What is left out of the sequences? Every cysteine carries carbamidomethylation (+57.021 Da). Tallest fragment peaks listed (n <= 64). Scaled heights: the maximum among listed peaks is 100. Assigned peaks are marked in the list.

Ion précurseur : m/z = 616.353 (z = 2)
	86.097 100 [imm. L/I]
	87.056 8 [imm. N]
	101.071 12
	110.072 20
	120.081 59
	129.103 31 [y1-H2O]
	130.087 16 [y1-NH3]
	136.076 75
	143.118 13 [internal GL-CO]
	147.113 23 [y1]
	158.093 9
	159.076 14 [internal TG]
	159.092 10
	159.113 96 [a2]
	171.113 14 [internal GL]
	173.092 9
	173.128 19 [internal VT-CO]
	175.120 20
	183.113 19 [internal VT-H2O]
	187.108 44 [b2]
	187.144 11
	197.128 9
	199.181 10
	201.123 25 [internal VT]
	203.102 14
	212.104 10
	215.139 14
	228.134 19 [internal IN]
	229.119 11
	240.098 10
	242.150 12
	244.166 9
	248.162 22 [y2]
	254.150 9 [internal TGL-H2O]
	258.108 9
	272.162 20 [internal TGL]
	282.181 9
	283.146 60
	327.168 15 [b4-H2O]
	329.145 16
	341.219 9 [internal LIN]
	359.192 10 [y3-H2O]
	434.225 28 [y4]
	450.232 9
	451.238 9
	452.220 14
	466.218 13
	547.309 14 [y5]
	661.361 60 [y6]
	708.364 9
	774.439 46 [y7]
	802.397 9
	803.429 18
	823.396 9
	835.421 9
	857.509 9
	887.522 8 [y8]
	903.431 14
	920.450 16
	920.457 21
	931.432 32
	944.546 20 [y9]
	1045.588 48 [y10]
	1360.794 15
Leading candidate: SVTGLINIGETK
Match confidence: very likely, 90%
Modified residues: none
Protein match: catechol O-methyltransferase (SMACR_03043, A0A8S8ZNT0)
Residues: 60-71
Taxon: Sordaria macrospora
Neutral mass: 1230.691 Da
Order not fixed by the main ion series: S1-V2, G9-E10

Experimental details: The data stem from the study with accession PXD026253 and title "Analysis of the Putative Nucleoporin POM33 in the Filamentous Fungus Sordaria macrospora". Derived from Sordaria macrospora. Sample conditions: material: mycelium; medium: biomalt maize medium (BMM), liquid; time: 3 days growth; extract: anti-TagRFP-T pulldown, in-gel tryptic digest. Digested with trypsin. The data come from Q Exactive HF. Fragment peaks have been charge-reduced to 1+ wherever their charge could be determined.